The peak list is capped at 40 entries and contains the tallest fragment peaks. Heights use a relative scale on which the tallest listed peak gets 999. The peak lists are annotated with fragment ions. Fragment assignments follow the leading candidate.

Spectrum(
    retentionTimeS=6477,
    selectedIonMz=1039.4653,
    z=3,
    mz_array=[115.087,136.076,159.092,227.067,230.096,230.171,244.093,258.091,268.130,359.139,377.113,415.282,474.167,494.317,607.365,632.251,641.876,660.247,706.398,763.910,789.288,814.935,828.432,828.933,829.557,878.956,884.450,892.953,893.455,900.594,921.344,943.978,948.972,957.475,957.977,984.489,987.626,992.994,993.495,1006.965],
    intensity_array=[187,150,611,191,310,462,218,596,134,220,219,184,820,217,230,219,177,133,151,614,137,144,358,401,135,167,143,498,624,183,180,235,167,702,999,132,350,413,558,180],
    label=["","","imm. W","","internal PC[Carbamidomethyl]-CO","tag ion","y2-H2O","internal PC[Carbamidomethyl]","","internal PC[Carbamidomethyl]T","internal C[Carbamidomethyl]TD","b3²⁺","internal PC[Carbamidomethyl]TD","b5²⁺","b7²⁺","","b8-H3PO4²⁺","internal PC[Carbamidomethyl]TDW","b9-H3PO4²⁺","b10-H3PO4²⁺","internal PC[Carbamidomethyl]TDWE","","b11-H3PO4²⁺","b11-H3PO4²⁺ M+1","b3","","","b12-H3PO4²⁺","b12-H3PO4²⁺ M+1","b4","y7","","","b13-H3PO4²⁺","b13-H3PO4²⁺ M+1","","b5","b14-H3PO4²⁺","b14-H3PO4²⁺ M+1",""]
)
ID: [TMT6plex]-IK[TMT6plex]EASPES[Phospho]EDEEEALPC[Carbamidomethyl]TDWEN
Est. probability: 99%
Molecular formula: C123[13C]8H201N28[15N]2O53PS
Monoisotopic mass: 3115.3623 Da
Precursor error: +3.8 ppm
Matched intensity: 84%
Backbone bonds with an ion: 5 of 21
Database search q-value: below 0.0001
Source protein: Junction-mediating and -regulatory protein (Jmy, Q9QXM1)
Residues: 962-983
Stretches of unproven order: I1-E3, P6-E7, S8-L15, P16-N22

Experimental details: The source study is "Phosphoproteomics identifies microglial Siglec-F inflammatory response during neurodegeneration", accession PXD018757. Sampled organism(s): Mus musculus. Conditions of this sample: method: TMT labelled, phosphopeptide enrichment, LC-MS/MS. Digested with trypsin. Note that fragmentation was by HCD.